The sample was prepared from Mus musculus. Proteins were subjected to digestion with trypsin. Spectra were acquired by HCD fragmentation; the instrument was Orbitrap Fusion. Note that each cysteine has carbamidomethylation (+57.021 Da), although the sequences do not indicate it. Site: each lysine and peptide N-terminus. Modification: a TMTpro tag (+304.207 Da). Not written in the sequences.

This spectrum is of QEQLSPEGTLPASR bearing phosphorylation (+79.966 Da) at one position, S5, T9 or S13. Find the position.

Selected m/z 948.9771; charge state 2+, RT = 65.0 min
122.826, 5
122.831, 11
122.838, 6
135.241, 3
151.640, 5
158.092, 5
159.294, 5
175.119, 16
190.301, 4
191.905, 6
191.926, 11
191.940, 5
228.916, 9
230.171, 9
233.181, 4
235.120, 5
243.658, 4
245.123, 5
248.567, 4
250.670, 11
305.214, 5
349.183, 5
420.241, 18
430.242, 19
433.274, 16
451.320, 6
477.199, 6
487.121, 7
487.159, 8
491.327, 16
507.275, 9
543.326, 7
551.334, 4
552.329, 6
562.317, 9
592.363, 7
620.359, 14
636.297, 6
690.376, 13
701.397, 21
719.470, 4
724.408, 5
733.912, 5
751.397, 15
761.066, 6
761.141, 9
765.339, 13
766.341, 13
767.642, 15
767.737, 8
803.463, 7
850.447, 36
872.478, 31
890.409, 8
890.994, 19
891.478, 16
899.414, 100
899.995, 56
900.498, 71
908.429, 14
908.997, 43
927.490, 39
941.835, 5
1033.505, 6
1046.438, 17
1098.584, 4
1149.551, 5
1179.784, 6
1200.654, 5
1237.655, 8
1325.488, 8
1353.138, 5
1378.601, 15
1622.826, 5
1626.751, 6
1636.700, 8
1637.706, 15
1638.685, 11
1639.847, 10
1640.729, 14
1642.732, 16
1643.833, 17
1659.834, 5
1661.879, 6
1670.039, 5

S5 is the modified position, so the peptide reads QEQLS[Phospho]PEGTLPASR. The fragment evidence, y7 at 701.397 and y9 at 927.490, agrees with S5 but not with T9. The fragment evidence, y4 at 430.242, y7 at 701.397 and y9 at 927.490, agrees with S5 but not with S13.

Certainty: very high
Peak annotations: y1 +R 175.119, y4 +PAS 430.242, y5 +L 543.326, y7 +GT 701.397, y9 +PE 927.490, b1 +Q 433.274, b2 +E 562.317, b3 +Q 690.376, b4 +L 803.463, y1-NH3 158.092, y2-NH3 245.123, y12-H3PO4 1237.655, b5-H3PO4 872.478, b7-H3PO4 1098.584, p-H3PO4++ 899.995, tag ion 305.214, p-H3PO4++ 13C 900.498